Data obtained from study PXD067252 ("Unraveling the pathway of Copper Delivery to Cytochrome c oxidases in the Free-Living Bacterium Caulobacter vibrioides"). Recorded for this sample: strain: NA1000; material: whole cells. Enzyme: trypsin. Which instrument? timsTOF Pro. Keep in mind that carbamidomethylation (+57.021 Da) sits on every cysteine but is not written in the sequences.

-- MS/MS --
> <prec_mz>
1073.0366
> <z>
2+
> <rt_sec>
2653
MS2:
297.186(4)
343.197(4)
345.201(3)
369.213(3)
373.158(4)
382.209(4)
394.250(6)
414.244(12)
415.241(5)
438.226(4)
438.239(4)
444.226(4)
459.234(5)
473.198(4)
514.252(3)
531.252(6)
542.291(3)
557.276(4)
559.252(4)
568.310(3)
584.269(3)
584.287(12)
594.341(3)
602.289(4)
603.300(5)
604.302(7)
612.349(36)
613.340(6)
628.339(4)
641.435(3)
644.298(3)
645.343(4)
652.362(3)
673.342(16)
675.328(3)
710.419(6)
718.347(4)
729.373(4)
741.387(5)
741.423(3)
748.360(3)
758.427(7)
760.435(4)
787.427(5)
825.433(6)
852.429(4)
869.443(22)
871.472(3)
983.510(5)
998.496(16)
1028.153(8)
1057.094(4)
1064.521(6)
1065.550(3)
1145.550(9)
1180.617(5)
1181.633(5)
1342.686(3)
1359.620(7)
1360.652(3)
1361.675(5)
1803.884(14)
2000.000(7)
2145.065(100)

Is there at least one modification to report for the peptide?
The answer is no.

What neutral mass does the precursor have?
2144.059 Da, found by subtracting 1.00728 from the m/z and multiplying the difference by 2.

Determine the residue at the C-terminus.
Arginine (R)

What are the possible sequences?
AGTLGMAALDVFEQEPTPAAR [0.99]

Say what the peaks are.
m/z 343.20: b4
m/z 382.21: b5-H2O
m/z 414.24: y4
m/z 531.25: b6
m/z 584.29: b7-H2O
m/z 594.34: y6-H2O
m/z 602.29: b7
m/z 612.35: y6
m/z 673.34: b8
m/z 741.39: y7
m/z 852.43: y8-NH3
m/z 869.44: y8
m/z 998.50: y9
m/z 1064.52: prec-NH3++
m/z 1145.55: y10
m/z 2000.00: y19-NH3
m/z 2145.07: prec

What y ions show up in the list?
y4, y6, y7, y8, y9 and y10.

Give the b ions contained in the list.
b4, b6, b7 and b8.